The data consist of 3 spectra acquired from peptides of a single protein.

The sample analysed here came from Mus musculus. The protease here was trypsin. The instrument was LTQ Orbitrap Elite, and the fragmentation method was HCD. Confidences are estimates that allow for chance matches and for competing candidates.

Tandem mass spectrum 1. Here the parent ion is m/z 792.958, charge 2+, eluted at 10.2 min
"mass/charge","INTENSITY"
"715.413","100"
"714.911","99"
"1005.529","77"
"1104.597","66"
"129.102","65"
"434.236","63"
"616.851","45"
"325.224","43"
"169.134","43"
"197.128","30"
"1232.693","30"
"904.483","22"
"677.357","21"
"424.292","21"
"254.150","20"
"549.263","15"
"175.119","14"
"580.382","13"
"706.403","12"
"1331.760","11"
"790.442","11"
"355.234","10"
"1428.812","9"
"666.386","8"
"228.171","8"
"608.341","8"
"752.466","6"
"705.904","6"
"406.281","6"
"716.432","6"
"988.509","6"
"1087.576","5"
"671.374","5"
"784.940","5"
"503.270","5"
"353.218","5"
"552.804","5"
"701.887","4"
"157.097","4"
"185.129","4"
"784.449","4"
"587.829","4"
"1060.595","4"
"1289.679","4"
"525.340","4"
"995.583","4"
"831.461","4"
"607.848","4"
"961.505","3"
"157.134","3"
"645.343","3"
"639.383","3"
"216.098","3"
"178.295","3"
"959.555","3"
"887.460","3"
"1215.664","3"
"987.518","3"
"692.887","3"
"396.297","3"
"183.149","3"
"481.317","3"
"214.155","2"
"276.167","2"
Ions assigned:
175.119 y1
276.167 y2
434.236 y4
549.263 y5
677.357 y6
790.442 y7
904.483 y8
1005.529 y9
503.270 y9++
1104.597 y10
552.804 y10++
1232.693 y11
616.851 y11++
1331.760 y12
666.386 y12++
1428.812 y13
714.911 y13++
157.097 b2
254.150 b3
353.218 b4
481.317 b5
580.382 b6
705.904 b14++
887.460 y8-NH3
987.518 y9-H2O
988.509 y9-NH3
1087.576 y10-NH3
1215.664 y11-NH3
607.848 y11-H2O++
608.341 y11-NH3++
706.403 y13-NH3++
129.102 a2
325.224 a4
784.449 precursor-NH3++
169.134 internal-VP-CO
197.128 internal-VP
216.098 internal-TN
228.171 internal-VK
424.292 internal-VPVK
525.340 internal-PVKVT
639.383 internal-PVKVTN
715.413 y13++ isotope
Best candidate: GVPVKVTNIKDGTTR (very high, 99%)

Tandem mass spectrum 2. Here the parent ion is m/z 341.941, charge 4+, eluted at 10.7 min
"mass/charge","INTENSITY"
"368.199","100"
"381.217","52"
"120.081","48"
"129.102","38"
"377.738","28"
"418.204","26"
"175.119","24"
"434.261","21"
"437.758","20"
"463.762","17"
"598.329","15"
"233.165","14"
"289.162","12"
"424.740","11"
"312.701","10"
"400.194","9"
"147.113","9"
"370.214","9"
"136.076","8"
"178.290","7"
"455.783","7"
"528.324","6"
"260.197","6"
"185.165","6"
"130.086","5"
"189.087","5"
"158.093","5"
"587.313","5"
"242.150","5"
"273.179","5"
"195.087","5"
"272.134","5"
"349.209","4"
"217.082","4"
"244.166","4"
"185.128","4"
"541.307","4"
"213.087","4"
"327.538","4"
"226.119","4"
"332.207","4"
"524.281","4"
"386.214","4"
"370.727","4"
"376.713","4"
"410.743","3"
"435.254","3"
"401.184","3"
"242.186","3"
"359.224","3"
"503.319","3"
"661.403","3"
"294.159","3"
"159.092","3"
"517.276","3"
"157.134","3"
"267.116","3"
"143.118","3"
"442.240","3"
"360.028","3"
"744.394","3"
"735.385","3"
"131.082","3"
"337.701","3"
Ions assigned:
175.119 y1
289.162 y2
418.204 y3
517.276 y4
195.087 b2
294.159 b3
735.385 b7
368.199 b7++
424.740 b8++
158.093 y1-NH3
272.134 y2-NH3
400.194 y3-H2O
442.240 internal-GRID
Best candidate: HGVGRIDIVENR (very high, 99%)

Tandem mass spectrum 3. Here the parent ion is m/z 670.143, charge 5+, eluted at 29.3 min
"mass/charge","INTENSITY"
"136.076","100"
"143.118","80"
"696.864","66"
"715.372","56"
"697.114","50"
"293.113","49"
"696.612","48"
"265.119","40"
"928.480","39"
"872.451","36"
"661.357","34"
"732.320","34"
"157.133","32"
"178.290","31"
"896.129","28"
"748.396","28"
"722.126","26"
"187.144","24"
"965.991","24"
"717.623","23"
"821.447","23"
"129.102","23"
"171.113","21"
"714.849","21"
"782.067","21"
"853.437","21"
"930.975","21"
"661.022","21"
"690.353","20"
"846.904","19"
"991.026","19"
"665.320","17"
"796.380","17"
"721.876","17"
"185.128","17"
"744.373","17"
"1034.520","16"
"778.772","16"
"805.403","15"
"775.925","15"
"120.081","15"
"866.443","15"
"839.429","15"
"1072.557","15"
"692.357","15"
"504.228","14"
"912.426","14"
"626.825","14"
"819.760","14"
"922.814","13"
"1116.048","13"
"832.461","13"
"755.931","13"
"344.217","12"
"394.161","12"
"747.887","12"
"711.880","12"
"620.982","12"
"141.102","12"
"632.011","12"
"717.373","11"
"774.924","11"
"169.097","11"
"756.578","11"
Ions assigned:
344.217 y5++
626.825 y10++
747.887 y12++
805.403 y13++
965.991 y16++
1034.520 y17++
1116.048 y18++
782.067 y19+++
819.760 y20+++
853.437 y21+++
872.451 y22+++
896.129 y23+++
928.480 y24+++
171.113 b2
744.373 b14++
129.102 y1-H2O
143.118 a2
394.161 internal-YET
120.081 imm F
136.076 imm Y
Best candidate: GIYETPAGTILYHAHLDIEAFTMDREVRK (very high, 99%)

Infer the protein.
Argininosuccinate synthase (Ass1, P16460).

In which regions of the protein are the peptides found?
GVPVKVTNIKDGTTR (230-244), HGVGRIDIVENR (261-272), GIYETPAGTILYHAHLDIEAFTMDREVRK (280-308).

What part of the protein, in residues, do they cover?
56 of 412 residues; coverage 14%.